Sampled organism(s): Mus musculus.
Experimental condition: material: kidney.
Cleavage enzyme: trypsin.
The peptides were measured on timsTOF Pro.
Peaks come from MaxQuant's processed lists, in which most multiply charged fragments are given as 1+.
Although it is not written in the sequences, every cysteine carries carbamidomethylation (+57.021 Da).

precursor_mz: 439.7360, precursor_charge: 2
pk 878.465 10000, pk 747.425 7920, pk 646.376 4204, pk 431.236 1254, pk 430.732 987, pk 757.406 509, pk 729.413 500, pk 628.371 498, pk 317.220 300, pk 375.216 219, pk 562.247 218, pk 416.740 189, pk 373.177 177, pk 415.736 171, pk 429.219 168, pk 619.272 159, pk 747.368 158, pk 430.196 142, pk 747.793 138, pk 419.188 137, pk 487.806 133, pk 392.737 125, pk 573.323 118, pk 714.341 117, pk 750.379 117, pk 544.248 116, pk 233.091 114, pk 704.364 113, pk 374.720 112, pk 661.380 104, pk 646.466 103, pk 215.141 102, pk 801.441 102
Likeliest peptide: MTK(hib)DGLK
Est. probability: 90%
PTMs: hydroxyisobutyrylation on K3 | Monoisotopic mass: 877.4579 Da | Mass error: -0.5 ppm | Source protein: Acyl-coenzyme A thioesterase 1 (Acot1, O55137) | Position in protein: 284-290
Explained peaks:
b2: 233.091
y3: 317.220
b3-H2O: 429.219
b3-NH3: 430.196
precursor-H2O 2+: 430.732
b4-H2O: 544.248
b4: 562.247
b5: 619.272
y5-H2O: 628.371
y5: 646.376
b6-H2O: 714.341
y6-H2O: 729.413
y6: 747.425
precursor: 878.465